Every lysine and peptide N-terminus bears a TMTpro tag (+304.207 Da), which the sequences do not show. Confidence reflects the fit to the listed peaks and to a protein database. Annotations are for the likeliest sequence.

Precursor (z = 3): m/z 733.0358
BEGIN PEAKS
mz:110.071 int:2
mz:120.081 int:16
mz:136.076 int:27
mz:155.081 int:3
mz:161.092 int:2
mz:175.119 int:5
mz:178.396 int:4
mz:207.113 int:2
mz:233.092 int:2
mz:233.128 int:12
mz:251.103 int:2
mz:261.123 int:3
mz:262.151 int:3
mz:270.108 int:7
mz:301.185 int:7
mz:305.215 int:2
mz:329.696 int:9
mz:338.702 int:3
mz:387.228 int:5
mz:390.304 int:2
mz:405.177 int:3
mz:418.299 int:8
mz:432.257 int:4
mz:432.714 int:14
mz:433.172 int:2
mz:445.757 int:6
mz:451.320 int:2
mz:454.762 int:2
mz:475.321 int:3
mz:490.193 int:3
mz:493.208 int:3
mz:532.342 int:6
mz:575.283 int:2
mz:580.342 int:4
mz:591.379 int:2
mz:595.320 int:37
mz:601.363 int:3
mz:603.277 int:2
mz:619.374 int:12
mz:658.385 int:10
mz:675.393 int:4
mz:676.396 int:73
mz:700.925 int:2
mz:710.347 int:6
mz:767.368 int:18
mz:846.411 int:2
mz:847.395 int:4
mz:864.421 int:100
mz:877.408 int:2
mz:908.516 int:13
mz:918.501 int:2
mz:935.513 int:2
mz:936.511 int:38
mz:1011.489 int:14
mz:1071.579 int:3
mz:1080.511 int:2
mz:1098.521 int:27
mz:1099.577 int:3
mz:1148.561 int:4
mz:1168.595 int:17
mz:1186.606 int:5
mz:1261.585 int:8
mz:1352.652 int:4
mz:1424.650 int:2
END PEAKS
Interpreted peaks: y1 +R = 175.119, y7 = 877.408, y10 +GTL = 1148.561, y12 +GF = 1352.652, b2 +FQ = 580.342, imm H = 110.071, imm F = 120.081, whole tag = 305.215
Best hit: FQHQGFGTLLMEEAER, 0.90
Modifications: only the fixed ones
Molecular formula: C91[13C]7H150N24[15N]2O29S
Theoretical neutral mass: 2196.0958 Da
Precursor mass error: -4.7 ppm
Bond coverage: 5 of 15
Taxon: Saccharomyces cerevisiae

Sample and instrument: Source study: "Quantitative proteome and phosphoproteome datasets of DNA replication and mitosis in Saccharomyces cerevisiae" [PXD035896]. The sample was prepared from Saccharomyces cerevisiae. Conditions of this sample: strain: W303; material: cells; genotype: wild type; medium: YEPD (yeast extract, peptone, glucose); method: TMT isobaric labelling. Proteolysis was carried out with trypsin. Fragmented by HCD.